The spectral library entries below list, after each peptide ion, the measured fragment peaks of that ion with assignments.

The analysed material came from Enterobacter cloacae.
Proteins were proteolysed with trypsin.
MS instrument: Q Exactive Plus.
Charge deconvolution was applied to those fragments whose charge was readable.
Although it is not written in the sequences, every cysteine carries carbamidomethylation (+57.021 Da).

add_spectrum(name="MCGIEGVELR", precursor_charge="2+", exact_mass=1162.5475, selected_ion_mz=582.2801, mz_values=np.array([84.045, 84.082, 86.097, 101.072, 102.056, 104.053, 110.072, 120.081, 127.087, 129.066, 129.103, 130.087, 133.043, 136.076, 147.113, 149.075, 159.077, 173.129, 175.091, 175.119, 181.098, 185.092, 187.072, 198.088, 199.181, 201.124, 203.103, 218.060, 221.104, 231.098, 245.078, 258.090, 262.153, 264.083, 265.118, 275.053, 283.143, 288.203, 292.079, 303.149, 331.145, 345.224, 349.101, 417.244, 434.190, 474.268, 513.266, 516.758, 559.283, 573.338, 614.330, 674.384, 684.369, 702.380, 713.385, 756.384, 771.438, 815.457, 872.485, 874.481, 934.500, 951.505, 1032.516, 1162.659]), intensity_values=np.array([12, 11, 46, 10, 5, 31, 15, 28, 5, 3, 12, 3, 4, 44, 5, 27, 3, 4, 3, 17, 4, 4, 3, 4, 3, 4, 24, 5, 4, 46, 3, 7, 4, 6, 4, 5, 4, 12, 18, 4, 6, 4, 20, 4, 6, 3, 3, 5, 5, 28, 4, 15, 6, 43, 3, 3, 100, 14, 73, 3, 31, 4, 17, 5]), ion=["imm. E-H2O", "", "imm. L/I", "", "imm. E", "imm. M", "", "", "", "", "", "", "imm. C(cam)", "", "", "", "", "", "", "y1", "", "", "", "", "", "", "", "", "", "", "", "", "", "a2", "", "", "", "y2", "b2", "", "int CGI", "", "b3", "y3", "", "", "", "y9++", "", "y5", "", "", "y6-H2O", "y6", "", "", "", "y7", "y8", "", "", "", "y9", ""])
How sure: 0.99

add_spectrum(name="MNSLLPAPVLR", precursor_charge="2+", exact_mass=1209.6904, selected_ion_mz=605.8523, mz_values=np.array([84.078, 84.084, 86.094, 104.049, 104.057, 110.066, 110.075, 120.075, 120.085, 127.091, 129.095, 129.107, 136.080, 147.117, 153.107, 173.134, 175.124, 197.134, 201.075, 201.110, 201.129, 202.088, 205.103, 212.145, 215.145, 230.155, 235.114, 246.097, 263.109, 267.152, 296.198, 297.162, 315.119, 315.172, 333.124, 343.234, 376.189, 400.204, 401.186, 410.192, 418.212, 428.202, 428.254, 429.193, 446.208, 467.300, 477.236, 484.325, 506.240, 514.274, 531.292, 555.364, 587.323, 588.317, 635.391, 652.416, 765.500, 773.376, 878.583, 927.525, 965.617, 1280.631, 1411.670, 1509.725]), intensity_values=np.array([1, 3, 7, 2, 5, 1, 5, 2, 9, 2, 3, 16, 5, 2, 2, 2, 8, 2, 2, 2, 3, 2, 4, 4, 10, 3, 7, 9, 18, 1, 2, 2, 12, 5, 10, 2, 5, 3, 6, 1, 2, 5, 3, 2, 3, 2, 3, 4, 1, 2, 2, 1, 4, 5, 3, 100, 19, 1, 5, 2, 11, 6, 4, 4]), ion=["", "", "", "", "", "", "", "", "", "", "", "", "", "", "", "", "", "", "", "", "", "", "", "", "", "", "", "", "", "", "", "", "", "", "b3", "", "", "", "", "", "a4", "b4-H2O", "int NSLL", "", "b4", "y4-NH3", "", "y4", "", "", "", "y5", "", "", "y6-NH3", "y6", "y7", "", "y8", "", "y9", "", "", ""])
How sure: 0.99

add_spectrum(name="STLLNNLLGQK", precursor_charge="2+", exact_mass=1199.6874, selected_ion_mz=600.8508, mz_values=np.array([84.082, 86.097, 98.061, 101.072, 102.056, 104.054, 110.072, 116.071, 120.081, 127.087, 129.103, 130.087, 136.076, 143.082, 147.113, 155.118, 157.134, 158.102, 159.092, 161.093, 171.077, 175.120, 183.150, 186.087, 187.145, 189.088, 199.181, 201.124, 203.122, 215.140, 219.117, 227.176, 228.135, 229.094, 256.161, 258.146, 284.161, 296.198, 302.172, 332.194, 341.219, 342.178, 345.225, 438.237, 445.279, 455.262, 460.255, 558.364, 568.351, 626.319, 672.408, 676.376, 763.417, 769.423, 777.362, 786.449, 882.512, 899.534, 910.501, 940.490, 987.495, 988.494, 1003.485, 1012.617]), intensity_values=np.array([7, 100, 3, 3, 3, 5, 20, 14, 8, 3, 12, 5, 9, 13, 13, 4, 3, 3, 3, 18, 13, 8, 3, 3, 7, 27, 17, 3, 8, 6, 9, 6, 4, 5, 5, 5, 57, 5, 16, 37, 3, 13, 8, 3, 23, 8, 3, 9, 4, 3, 18, 3, 4, 11, 5, 79, 5, 61, 3, 5, 7, 12, 4, 26]), ion=["imm. K-NH3", "imm. L/I", "", "imm. Q", "", "", "", "", "", "", "y1-H2O", "y1-NH3", "", "", "y1", "", "", "", "", "a2", "b2-H2O", "", "", "int GQ", "int TL-CO", "b2", "int LL-CO", "", "", "int TL", "", "int LL", "int LN", "int NN", "", "y2-NH3", "b3-H2O", "", "b3", "y3", "int LLN", "int LNN", "", "", "y4", "int LLNN", "", "y5", "", "b6-NH3", "y6", "", "", "y7-NH3", "", "y7", "y8-NH3", "y8", "", "", "", "", "", "y9"])
How sure: 0.99